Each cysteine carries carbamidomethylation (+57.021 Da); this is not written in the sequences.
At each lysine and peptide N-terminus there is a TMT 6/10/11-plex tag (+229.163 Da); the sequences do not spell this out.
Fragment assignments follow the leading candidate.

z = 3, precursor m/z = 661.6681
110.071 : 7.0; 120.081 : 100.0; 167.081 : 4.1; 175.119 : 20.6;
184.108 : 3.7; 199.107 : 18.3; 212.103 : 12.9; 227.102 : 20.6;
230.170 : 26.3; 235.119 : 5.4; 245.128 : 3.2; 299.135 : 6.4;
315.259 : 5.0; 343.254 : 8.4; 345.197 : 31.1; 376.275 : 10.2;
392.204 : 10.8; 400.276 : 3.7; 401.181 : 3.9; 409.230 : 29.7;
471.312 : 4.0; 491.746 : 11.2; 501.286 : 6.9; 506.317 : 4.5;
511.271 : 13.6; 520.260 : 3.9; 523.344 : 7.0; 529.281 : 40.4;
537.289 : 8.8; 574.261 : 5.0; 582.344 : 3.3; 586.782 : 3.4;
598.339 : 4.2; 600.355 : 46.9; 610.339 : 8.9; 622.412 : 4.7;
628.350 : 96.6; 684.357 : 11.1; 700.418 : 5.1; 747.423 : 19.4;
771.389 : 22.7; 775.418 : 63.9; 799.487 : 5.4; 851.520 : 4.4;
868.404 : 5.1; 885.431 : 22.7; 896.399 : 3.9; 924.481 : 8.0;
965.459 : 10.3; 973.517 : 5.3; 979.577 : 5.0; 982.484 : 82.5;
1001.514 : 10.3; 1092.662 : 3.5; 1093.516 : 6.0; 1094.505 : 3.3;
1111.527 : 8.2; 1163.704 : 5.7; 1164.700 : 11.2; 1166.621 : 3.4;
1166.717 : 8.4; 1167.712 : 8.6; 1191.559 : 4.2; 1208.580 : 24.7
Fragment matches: y1 +R (175.119), y3 +PH (409.230), y4 +Q (537.289), y5 +F (684.357), y6 +S (771.389), y7 +N (885.431), y8 +P (982.484), y8++ (491.746), y9 +E (1111.527), y10 +P (1208.580), b1 +D (345.197), b3 +PS (529.281), b4 +V (628.350), b5 +F (775.418), b7 +PE (1001.514), y3-NH3 (392.204), y4-NH3 (520.260), y7-NH3 (868.404), y8-NH3 (965.459), y9-H2O (1093.516), y9-NH3 (1094.505), y10-NH3 (1191.559), b3-H2O (511.271), b4-H2O (610.339), a3 (501.286), a4 (600.355), a5 (747.423), a7 (973.517), PN-CO internal (184.108), PE-CO internal (199.107), PN internal (212.103), PE internal (227.102), PH internal (235.119), FP internal (245.128), PNS internal (299.135), PNSFQ internal (574.261), immonium H (110.071), immonium F (120.081), intact tag (230.170)
Peptide: DPSVFPEPNSFQPHR - 0.99
PTMs: only the fixed ones; Chemical formula: C87[13C]4H132N23[15N]O26; Calculated monoisotopic mass: 1981.9849 Da; Precursor mass error: -1.2 ppm; Share of listed intensity explained: 86%; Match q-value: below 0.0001; Protein's organism: Mus musculus; Neutral mass: 1981.982 Da; Order not fixed by the main ion series: P2-S3, P13-H14

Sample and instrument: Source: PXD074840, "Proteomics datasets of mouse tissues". The biological material was derived from Mus musculus. Sample details: strain: C57BL/6N; sex: male and female mixed in TMT set. Proteins were proteolysed with trypsin. Acquisition: HCD on Orbitrap Exploris 240.